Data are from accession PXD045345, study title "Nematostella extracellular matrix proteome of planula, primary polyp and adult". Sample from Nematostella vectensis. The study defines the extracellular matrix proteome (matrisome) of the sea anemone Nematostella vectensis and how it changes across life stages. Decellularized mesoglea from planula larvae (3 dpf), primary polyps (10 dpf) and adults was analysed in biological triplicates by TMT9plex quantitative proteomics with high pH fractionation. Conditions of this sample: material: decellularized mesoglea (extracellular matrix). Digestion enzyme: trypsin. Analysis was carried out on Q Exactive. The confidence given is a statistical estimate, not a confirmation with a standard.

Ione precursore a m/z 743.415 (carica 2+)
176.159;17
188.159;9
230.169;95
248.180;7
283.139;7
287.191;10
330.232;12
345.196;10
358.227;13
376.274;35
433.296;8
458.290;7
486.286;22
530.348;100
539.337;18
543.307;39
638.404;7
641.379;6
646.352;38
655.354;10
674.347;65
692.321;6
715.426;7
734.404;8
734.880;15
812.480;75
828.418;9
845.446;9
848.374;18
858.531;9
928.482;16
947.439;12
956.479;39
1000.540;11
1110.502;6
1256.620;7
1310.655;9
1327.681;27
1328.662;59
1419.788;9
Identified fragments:
m/z 376.274: y_1
m/z 433.296: y_2
m/z 530.348: y_3
m/z 715.426: y_5
m/z 812.480: y_6
m/z 1000.540: y_8
m/z 287.191: b_1
m/z 358.227: b_2
m/z 486.286: b_3
m/z 543.307: b_4
m/z 674.347: b_5
m/z 828.418: b_7
m/z 956.479: b_8
m/z 641.379: y_4-17
m/z 330.232: a_2
m/z 458.290: a_3
m/z 646.352: a_5
m/z 928.482: a_8
m/z 734.404: p-18(2+)
m/z 283.139: PGQ internal
m/z 230.169: tag ion
Suggested sequence: [+229.1629]-GAQGMPGQPGK[+229.1629] [confident, 99%]
Formula: C58[13C]8H110N16[15N]2O18S
Intensity explained: 70%
Bond coverage: 10 of 10
From protein: Uncharacterized protein (NEMVEDRAFT_v1g205488, A7S1U6)
Residues: 292-302
Organism: Nematostella vectensis
Residues the ladder does not order: none